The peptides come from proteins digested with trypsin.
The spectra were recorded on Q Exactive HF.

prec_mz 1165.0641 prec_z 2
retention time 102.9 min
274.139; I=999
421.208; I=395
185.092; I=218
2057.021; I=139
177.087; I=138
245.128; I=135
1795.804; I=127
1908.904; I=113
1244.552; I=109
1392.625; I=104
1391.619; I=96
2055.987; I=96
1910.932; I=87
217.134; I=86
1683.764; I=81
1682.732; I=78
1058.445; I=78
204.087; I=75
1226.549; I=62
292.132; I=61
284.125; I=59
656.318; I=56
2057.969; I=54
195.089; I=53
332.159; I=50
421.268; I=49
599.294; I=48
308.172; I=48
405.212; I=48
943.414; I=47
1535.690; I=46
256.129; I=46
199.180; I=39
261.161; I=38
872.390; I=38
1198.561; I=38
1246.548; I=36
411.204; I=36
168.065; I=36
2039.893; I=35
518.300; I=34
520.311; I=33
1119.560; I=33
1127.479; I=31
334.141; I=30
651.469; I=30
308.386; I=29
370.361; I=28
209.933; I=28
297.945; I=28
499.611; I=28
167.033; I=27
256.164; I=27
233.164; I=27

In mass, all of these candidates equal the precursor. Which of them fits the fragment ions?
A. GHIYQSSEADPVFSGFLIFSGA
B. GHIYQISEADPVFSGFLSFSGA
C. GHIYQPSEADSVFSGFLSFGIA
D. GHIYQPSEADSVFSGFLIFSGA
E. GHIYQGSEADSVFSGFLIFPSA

The answer is E. Matched b and y ions per candidate: 3 for A, 3 for B, 3 for C, 3 for D and 17 for E.

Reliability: firm, 99%
Annotated peaks: [(177.087, "y2"), (185.092, "internal-PS"), (195.089, "b2"), (217.134, "internal-FP-CO"), (233.164, "internal-FL-CO"), (245.128, "internal-FP"), (256.129, "y3-H2O"), (261.161, "internal-FL"), (274.139, "y3"), (308.172, "b3"), (332.159, "internal-FPS"), (405.212, "internal-IYQ"), (421.208, "y4"), (599.294, "b5"), (656.318, "b6"), (872.390, "b8"), (943.414, "b9"), (1058.445, "b10"), (1127.479, "b11-H2O"), (1226.549, "b12-H2O"), (1244.552, "b12"), (1391.619, "b13"), (1392.625, "b13+i"), (1535.690, "b15"), (1682.732, "b16"), (1795.804, "b17"), (1908.904, "b18"), (2055.987, "b19")]